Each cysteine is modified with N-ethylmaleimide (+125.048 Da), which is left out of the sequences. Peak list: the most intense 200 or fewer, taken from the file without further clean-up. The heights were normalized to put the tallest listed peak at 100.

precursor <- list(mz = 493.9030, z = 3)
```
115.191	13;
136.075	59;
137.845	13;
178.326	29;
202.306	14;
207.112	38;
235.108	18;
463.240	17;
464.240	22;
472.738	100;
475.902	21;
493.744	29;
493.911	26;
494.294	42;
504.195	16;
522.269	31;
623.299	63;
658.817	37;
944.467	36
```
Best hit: YASDVPETHHAPR (prob. 90%)
Modified residues: none | Cleavages seen: 4 of 12 | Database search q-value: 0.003 | Measured neutral mass: 1478.687 Da | Cleavage: one end was not made by the enzyme | Residues whose order the peaks leave open: S3-D4, P6-R13
Fragment ions:
944.47: y8
472.74: y8++
522.27: y9++
623.30: y11++
658.82: y12++
235.11: b2
463.24: y4-NH3
207.11: a2
136.08: imm(Y)

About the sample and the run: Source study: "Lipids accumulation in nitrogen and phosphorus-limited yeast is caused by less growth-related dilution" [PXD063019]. Organisms in this study: Yarrowia lipolytica and Rhodotorula toruloides. The sample: strain: IFO0880; material: cells; method: label-free data-dependent acquisition, Orbitrap Fusion Lumos. The protein sample was treated with trypsin for digestion. Tandem mass spectra were obtained by HCD.